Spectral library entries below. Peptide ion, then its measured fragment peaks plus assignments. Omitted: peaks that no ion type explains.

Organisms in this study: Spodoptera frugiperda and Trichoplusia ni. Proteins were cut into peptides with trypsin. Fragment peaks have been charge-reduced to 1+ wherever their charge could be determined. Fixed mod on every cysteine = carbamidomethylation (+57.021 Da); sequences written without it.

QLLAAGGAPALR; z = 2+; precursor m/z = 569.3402
  MZ 129.0655 RelativeIntensity 2 assignment internal-AG
  MZ 157.1332 RelativeIntensity 2 assignment internal-LA-CO
  MZ 175.1188 RelativeIntensity 7 assignment y1
  MZ 185.1286 RelativeIntensity 3 assignment internal-LA
  MZ 199.1805 RelativeIntensity 2 assignment internal-LL-CO
  MZ 214.1549 RelativeIntensity 35 assignment a2
  MZ 224.1393 RelativeIntensity 11 assignment b2-H2O
  MZ 227.1744 RelativeIntensity 2 assignment internal-LL
  MZ 240.1365 RelativeIntensity 2 assignment internal-APA
  MZ 242.1504 RelativeIntensity 23 assignment b2
  MZ 298.2137 RelativeIntensity 2 assignment internal-LLA
  MZ 337.2231 RelativeIntensity 10 assignment b3-H2O
  MZ 338.2072 RelativeIntensity 28 assignment b3-NH3
  MZ 355.2329 RelativeIntensity 17 assignment b3
  MZ 408.2592 RelativeIntensity 5 assignment b4-H2O
  MZ 409.2434 RelativeIntensity 15 assignment b4-NH3
  MZ 426.2709 RelativeIntensity 3 assignment b4
  MZ 439.2673 RelativeIntensity 8 assignment y4-NH3
  MZ 456.2918 RelativeIntensity 14 assignment y4
  MZ 527.3326 RelativeIntensity 2 assignment y5
  MZ 584.3512 RelativeIntensity 14 assignment y6
  MZ 641.3739 RelativeIntensity 80 assignment y7
  MZ 712.4100 RelativeIntensity 83 assignment y8
  MZ 783.4464 RelativeIntensity 89 assignment y9
  MZ 896.5314 RelativeIntensity 100 assignment y10
Conf.: 99%

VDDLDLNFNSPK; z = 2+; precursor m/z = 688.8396
  MZ 129.1019 RelativeIntensity 4 assignment y1-H2O
  MZ 147.1125 RelativeIntensity 4 assignment y1
  MZ 187.1080 RelativeIntensity 18 assignment a2
  MZ 201.1234 RelativeIntensity 14 assignment internal-DL-CO
  MZ 215.1027 RelativeIntensity 25 assignment b2
  MZ 226.1552 RelativeIntensity 4 assignment y2-H2O
  MZ 229.1178 RelativeIntensity 8 assignment internal-DL
  MZ 231.0610 RelativeIntensity 5 assignment internal-DD
  MZ 244.1659 RelativeIntensity 21 assignment y2
  MZ 262.1179 RelativeIntensity 4 assignment internal-NF
  MZ 330.1296 RelativeIntensity 67 assignment b3
  MZ 331.1970 RelativeIntensity 19 assignment y3
  MZ 343.1634 RelativeIntensity 5 assignment internal-DLN
  MZ 344.1432 RelativeIntensity 14 assignment internal-DDL
  MZ 445.2404 RelativeIntensity 15 assignment y4
  MZ 459.1695 RelativeIntensity 12 assignment internal-DDLD
  MZ 540.2341 RelativeIntensity 2 assignment b5-H2O
  MZ 558.2384 RelativeIntensity 7 assignment b5
  MZ 592.3098 RelativeIntensity 23 assignment y5
  MZ 706.3513 RelativeIntensity 46 assignment y6
  MZ 819.4376 RelativeIntensity 54 assignment y7
  MZ 917.4276 RelativeIntensity 15 assignment y8-NH3
  MZ 934.4653 RelativeIntensity 100 assignment y8
  MZ 1047.5453 RelativeIntensity 28 assignment y9
  MZ 1145.5547 RelativeIntensity 9 assignment y10-NH3
  MZ 1162.5710 RelativeIntensity 47 assignment y10
  MZ 1260.5791 RelativeIntensity 6 assignment y11-NH3
  MZ 1277.5935 RelativeIntensity 70 assignment y11
Conf.: 99%

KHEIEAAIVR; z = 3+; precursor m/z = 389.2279
  MZ 157.1332 RelativeIntensity 15 assignment internal-AI-CO
  MZ 158.0928 RelativeIntensity 5 assignment y1-NH3
  MZ 175.1191 RelativeIntensity 53 assignment y1
  MZ 185.1284 RelativeIntensity 9 assignment internal-AI
  MZ 194.1397 RelativeIntensity 3 assignment y3^2
  MZ 201.0876 RelativeIntensity 3 assignment internal-EA
  MZ 215.1390 RelativeIntensity 10 assignment internal-EI-CO
  MZ 243.1343 RelativeIntensity 5 assignment internal-EI
  MZ 249.1360 RelativeIntensity 14 assignment b2-NH3
  MZ 257.1614 RelativeIntensity 23 assignment y2-NH3
  MZ 266.1617 RelativeIntensity 13 assignment b2
  MZ 267.1094 RelativeIntensity 15 assignment internal-HE
  MZ 274.1876 RelativeIntensity 84 assignment y2
  MZ 319.1679 RelativeIntensity 4 assignment b5^2
  MZ 370.2480 RelativeIntensity 5 assignment y3-NH3
  MZ 377.1929 RelativeIntensity 31 assignment b3-H2O
  MZ 387.2712 RelativeIntensity 80 assignment y3
  MZ 395.2038 RelativeIntensity 26 assignment b3
  MZ 458.3097 RelativeIntensity 100 assignment y4
  MZ 490.2828 RelativeIntensity 4 assignment b4-H2O
  MZ 508.2896 RelativeIntensity 10 assignment b4
  MZ 529.3460 RelativeIntensity 89 assignment y5
  MZ 637.3337 RelativeIntensity 10 assignment b5
  MZ 640.3789 RelativeIntensity 15 assignment y6-H2O
  MZ 658.3884 RelativeIntensity 22 assignment y6
  MZ 708.3699 RelativeIntensity 5 assignment b6
  MZ 779.4064 RelativeIntensity 8 assignment b7
Conf.: 99%

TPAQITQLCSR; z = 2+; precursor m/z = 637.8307
  MZ 141.1025 RelativeIntensity 14 assignment internal-PA-CO
  MZ 169.0971 RelativeIntensity 34 assignment internal-PA
  MZ 171.1122 RelativeIntensity 17 assignment a2
  MZ 199.1072 RelativeIntensity 34 assignment b2
  MZ 200.1033 RelativeIntensity 11 assignment internal-AQ
  MZ 270.1456 RelativeIntensity 11 assignment b3
  MZ 297.1548 RelativeIntensity 14 assignment internal-PAQ
  MZ 398.2034 RelativeIntensity 17 assignment b4
  MZ 422.1818 RelativeIntensity 10 assignment y3
  MZ 578.8019 RelativeIntensity 10 assignment y10-NH3^2
  MZ 663.3345 RelativeIntensity 13 assignment y5
  MZ 764.3690 RelativeIntensity 92 assignment y6
  MZ 877.4589 RelativeIntensity 66 assignment y7
  MZ 1005.5132 RelativeIntensity 100 assignment y8
  MZ 1076.5492 RelativeIntensity 100 assignment y9
Conf.: 99%